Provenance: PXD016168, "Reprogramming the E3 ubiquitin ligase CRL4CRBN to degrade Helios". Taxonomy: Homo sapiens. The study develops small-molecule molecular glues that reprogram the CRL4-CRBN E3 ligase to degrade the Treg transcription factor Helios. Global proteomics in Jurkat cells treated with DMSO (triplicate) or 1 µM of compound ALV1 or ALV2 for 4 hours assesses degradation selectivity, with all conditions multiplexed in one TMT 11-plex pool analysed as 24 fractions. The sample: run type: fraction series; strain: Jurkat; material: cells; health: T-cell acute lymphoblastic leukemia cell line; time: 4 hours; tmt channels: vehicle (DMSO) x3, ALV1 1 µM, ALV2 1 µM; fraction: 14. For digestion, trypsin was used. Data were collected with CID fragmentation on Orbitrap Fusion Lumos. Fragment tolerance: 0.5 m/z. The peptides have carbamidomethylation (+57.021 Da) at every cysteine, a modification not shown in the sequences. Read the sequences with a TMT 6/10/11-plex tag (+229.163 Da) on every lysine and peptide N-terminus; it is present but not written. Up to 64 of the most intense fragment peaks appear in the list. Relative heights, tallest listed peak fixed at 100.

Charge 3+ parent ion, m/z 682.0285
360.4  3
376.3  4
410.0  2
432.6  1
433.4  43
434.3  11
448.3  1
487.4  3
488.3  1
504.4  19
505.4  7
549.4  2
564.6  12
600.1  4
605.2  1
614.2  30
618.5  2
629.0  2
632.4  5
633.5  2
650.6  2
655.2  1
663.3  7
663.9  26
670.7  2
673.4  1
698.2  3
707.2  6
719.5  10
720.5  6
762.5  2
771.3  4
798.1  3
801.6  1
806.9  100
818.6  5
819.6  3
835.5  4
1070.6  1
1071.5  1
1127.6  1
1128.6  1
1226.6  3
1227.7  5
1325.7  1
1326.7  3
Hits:
#1 QEPENDQGVVSQAGK, 99%
PTMs: only the fixed ones
Molecular formula: C80[13C]8H144N22[15N]2O31
Explained intensity: 48%
Cleavages seen: 8 of 14
Source protein: Death-inducer obliterator 1 (DIDO1, Q9BTC0)
Position in protein: 217-231
Species: Homo sapiens
Labelled peaks: 360.4 y5^2, 376.3 y1, 410.0 y6^2, 433.4 y2, 434.3 y2 isotope, 504.4 y3, 505.4 y3 isotope, 564.6 b8^2, 614.2 b9^2, 632.4 y4, 633.5 y4 isotope, 663.3 b10^2, 719.5 y5, 720.5 y5 isotope, 818.6 y6, 1070.6 b7, 1127.6 b8, 1226.6 b9, 1325.7 b10